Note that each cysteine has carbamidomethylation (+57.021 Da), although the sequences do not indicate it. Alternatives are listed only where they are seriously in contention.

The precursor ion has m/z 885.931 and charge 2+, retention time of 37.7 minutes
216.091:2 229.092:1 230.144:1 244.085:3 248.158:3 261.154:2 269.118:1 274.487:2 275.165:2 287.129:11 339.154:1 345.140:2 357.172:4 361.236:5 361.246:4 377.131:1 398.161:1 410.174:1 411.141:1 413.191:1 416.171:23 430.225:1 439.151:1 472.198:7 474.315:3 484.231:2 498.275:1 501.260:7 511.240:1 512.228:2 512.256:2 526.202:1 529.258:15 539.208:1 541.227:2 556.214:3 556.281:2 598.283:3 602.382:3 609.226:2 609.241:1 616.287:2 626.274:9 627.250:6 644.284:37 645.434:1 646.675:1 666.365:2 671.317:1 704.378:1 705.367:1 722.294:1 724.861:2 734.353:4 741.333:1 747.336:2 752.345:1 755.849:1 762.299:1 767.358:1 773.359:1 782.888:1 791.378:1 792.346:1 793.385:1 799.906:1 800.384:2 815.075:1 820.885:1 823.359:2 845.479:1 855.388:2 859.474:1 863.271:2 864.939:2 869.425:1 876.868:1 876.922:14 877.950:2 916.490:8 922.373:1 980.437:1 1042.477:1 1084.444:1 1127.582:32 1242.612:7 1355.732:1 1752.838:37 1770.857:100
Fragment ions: 248.158 y2+, 345.140 int TNE, 361.246 y3+, 398.161 b4-H2O+, 416.171 b4+, 512.228 b5-NH3+, 526.202 int PNGPC, 529.258 b5+, 602.382 y5+, 616.287 a6+, 626.274 b6-H2O+, 627.250 b6-NH3+, 644.284 b6+, 734.353 y13-NH3++, 741.333 b7+, 791.378 y14-NH3++, 799.906 y14++, 855.388 b8+, 859.474 y7+, 876.922 prec-H2O++, 916.490 y8+, 1127.582 y10+, 1242.612 y11+, 1770.857 prec+
Leading candidate: ATNELDPNGPCQIITK, 0.99
Modified residues: only the fixed ones | Monoisotopic mass: 1769.8618 Da | Explained intensity: 64% | Cleavages seen: 10 of 15 | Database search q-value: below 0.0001 | Residues whose order the peaks leave open: A1-T2, N3-E4, P10-C11, Q12-I13, T15-K16

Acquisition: The peptides come from proteins digested with trypsin.